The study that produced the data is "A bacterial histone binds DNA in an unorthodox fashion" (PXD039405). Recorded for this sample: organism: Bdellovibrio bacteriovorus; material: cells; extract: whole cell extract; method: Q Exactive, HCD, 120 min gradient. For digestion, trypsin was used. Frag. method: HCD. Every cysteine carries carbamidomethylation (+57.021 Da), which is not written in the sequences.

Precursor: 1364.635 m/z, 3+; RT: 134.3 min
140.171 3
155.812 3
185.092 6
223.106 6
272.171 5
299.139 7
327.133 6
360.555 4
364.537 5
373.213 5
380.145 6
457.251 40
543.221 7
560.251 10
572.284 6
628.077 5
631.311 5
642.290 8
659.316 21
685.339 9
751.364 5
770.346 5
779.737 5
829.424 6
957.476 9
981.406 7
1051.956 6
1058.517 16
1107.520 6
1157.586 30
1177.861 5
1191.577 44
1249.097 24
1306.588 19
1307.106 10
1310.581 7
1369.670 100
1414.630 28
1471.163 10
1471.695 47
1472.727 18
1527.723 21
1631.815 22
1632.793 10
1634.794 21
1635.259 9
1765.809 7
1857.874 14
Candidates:
- YSEPSFNNVIITDDN(+0.98)GRQFFDYVPDVTQSAVDNAPR, fairly high, 90%
PTMs: deamidation on N15; Calculated mass: 4090.8821 Da; Share of listed intensity explained: 63%; Backbone bonds with an ion: 16 of 35; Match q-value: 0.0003; Protein match: Prepilin-type N-terminal cleavage/methylation domain-containing protein (Bd2724, Q6MJP6); Protein's organism: Bdellovibrio bacteriovorus
Explained peaks: {"185.092": "internal PS", "223.106": "a2", "272.171": "y2", "380.145": "b3", "457.251": "y4", "572.284": "y5", "659.316": "internal PSFNNV", "685.339": "y13++", "829.424": "y8", "957.476": "y9", "1058.517": "y10", "1157.586": "y11", "1191.577": "y21++", "1249.097": "y22++", "1306.588": "y23++", "1369.670": "y13", "1414.630": "y25++", "1471.163": "y26++", "1527.723": "y27++", "1631.815": "y15"}